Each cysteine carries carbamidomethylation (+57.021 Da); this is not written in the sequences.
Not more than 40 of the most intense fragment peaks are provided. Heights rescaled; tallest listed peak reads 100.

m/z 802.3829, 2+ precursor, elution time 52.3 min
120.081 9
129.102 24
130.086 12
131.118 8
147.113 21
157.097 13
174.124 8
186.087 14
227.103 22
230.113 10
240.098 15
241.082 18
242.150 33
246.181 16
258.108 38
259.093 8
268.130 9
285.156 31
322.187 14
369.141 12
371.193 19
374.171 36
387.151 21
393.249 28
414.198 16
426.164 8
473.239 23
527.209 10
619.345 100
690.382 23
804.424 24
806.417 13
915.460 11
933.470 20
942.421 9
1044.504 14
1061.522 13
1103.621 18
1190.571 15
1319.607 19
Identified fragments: y(1) (147.113), y(2) (246.181), y(3) (393.249), y(5) (619.345), y(6) (690.382), y(7) (804.424), y(8) (933.470), y(9) (1061.522), y(10) (1190.571), y(11) (1319.607), b(1) (157.097), b(2) (285.156), b(3) (414.198), y(1)-NH3 (130.086), y(8)-H2O (915.460), y(9)-NH3 (1044.504), b(2)-NH3 (268.130), a(1) (129.102), internal NA (186.087), internal PE (227.103), internal QE-CO (230.113), internal QE-H2O (240.098), internal EE-H2O (241.082), internal QE (258.108), internal EE (259.093), internal QEE-H2O (369.141), internal PEF (374.171), internal QEE (387.151), internal PEFV (473.239), Imm-F (120.081)
Suggested sequence: [+43.0058]-LQEEQENAPEFVK
Estimated probability: 99%
Formula: C69H106N18O26; Mass error: -0.8 ppm; Protein match: Protein FAM107B (FAM107B, Q9H098); Location: 101-113; Taxon: Homo sapiens; Precursor neutral mass: 1602.751 Da; Order not shown by the fragments: P9-E10

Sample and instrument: The sample was prepared from Homo sapiens. The sample: clinical group: histologically normal; time: adult; material: CD4+ T cells; extract: basic reversed-phase peptide fractionation; method: basic reversed-phase fractionation, LTQ Orbitrap Elite; fraction: 10. Proteolysis: trypsin. Fragmentation was done with HCD.